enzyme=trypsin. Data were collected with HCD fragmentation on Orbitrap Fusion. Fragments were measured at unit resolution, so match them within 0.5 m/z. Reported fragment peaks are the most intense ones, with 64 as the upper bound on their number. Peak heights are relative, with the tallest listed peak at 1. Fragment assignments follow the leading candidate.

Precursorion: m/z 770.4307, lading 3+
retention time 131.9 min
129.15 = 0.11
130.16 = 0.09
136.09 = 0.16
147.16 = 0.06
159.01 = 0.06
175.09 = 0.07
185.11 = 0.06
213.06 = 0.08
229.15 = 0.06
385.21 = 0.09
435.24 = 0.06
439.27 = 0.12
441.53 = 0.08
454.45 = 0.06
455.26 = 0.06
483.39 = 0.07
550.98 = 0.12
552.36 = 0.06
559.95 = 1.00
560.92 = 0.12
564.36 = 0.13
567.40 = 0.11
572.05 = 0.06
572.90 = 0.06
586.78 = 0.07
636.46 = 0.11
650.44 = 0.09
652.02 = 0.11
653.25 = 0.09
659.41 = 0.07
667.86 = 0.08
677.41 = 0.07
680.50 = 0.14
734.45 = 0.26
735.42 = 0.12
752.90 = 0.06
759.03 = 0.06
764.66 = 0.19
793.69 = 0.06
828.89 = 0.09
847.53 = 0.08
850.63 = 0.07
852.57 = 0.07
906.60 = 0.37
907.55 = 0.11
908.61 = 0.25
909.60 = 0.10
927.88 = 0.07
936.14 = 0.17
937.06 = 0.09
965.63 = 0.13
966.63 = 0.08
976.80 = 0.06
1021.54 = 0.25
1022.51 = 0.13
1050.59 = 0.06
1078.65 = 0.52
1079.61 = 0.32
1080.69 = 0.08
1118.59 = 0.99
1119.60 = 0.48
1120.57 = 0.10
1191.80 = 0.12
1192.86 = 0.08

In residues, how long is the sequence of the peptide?
Residue count: 21.

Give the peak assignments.
175.09	y1
435.24	y3
564.36	y4
677.41	y5
734.45	y6
906.60	y8
1021.54	y9
1118.59	y10
559.95	y10^2
759.03	y14^2
454.45	b4
567.40	b5
680.50	b6
793.69	b7
908.61	b8
1078.65	b10
1191.80	b11
659.41	y5-18
550.98	y10-18^2
764.66	p-18^3
735.42	y6 isotope
907.55	y8 isotope
909.60	b8 isotope
1022.51	y9 isotope
1079.61	b10 isotope
1119.60	y10 isotope
1192.86	b11 isotope

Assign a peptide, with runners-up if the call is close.
KPDLIILDLGLPDGDGIEFIR, probability 99%

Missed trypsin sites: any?
Count: 0.